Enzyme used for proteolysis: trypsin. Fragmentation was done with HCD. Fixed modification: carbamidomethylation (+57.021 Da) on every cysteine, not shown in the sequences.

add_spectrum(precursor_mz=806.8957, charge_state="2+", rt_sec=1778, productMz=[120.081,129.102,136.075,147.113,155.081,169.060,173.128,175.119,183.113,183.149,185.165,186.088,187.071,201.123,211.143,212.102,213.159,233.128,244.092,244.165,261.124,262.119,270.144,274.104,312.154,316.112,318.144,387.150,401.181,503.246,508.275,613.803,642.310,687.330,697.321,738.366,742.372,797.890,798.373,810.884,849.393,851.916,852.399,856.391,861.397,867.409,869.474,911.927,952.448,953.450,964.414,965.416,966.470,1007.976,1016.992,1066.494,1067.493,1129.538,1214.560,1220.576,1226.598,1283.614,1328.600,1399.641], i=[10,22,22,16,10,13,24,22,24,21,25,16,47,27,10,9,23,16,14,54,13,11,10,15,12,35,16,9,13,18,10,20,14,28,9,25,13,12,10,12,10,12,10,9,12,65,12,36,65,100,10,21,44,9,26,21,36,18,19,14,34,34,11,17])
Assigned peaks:
mz,ion
147.113,y1 +K
244.165,y2 +P
508.275,y4 +TY
738.366,y6 +TE
867.409,y7 +E
966.470,y8 +V
1129.538,y9 +Y
1226.598,y10 +P
613.803,y10++
1283.614,y11 +G
642.310,y11++
201.123,b2 +LS
129.102,y1-H2O
849.393,y7-H2O
183.113,b2-H2O
312.154,b3-H2O
173.128,a2
797.890,precursor-H2O++
798.373,precursor-NH3++
274.104,internal-SEG
318.144,internal-GPY
136.075,immonium Y
Proposed peptides:
1) LSEGPYVETETYPK (90%)
Calculated monoisotopic mass: 1611.7668 Da; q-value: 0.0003; Order taken from the database: L1-S2, T9-E10, T11-Y12